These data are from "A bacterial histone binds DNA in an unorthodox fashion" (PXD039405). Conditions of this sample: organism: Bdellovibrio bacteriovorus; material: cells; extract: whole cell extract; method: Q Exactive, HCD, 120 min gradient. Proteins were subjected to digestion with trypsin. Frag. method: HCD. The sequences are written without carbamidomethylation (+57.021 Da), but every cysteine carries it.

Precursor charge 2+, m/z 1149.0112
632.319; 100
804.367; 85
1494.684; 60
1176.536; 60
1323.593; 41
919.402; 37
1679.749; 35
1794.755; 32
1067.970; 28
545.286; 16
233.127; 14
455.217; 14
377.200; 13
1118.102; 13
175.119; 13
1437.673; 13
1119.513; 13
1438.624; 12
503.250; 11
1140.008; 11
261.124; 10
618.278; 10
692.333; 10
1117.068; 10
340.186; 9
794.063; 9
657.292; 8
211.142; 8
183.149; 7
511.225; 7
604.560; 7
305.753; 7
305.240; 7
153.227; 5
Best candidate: YPLEDGQGNFGSIDGDSPAAMR (prob. 99%)
Modifications: none; Chemical formula: C97H145N27O36S; Theoretical neutral mass: 2296.0066 Da; Precursor mass error: +0.5 ppm; Intensity explained: 83%; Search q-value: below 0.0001; Protein match: DNA gyrase subunit A (gyrA, Q6MRR7); Residues: 102-123; Neutral mass: 2296.008 Da
Peak annotations:
  632.319 y_6
  804.367 y_8
  1494.684 y_15
  1176.536 y_12
  1323.593 y_13
  919.402 y_9
  1679.749 y_17
  1794.755 y_18
  545.286 y_5
  233.127 a_2
  455.217 PLED internal
  377.200 y_3
  175.119 y_1
  1119.513 y_11
  503.250 b_4
  1140.008 prec-H2O^2+
  261.124 b_2
  618.278 b_5
  340.186 PLE internal
  657.292 b_6-H2O
  211.142 PL internal
  183.149 PL-CO internal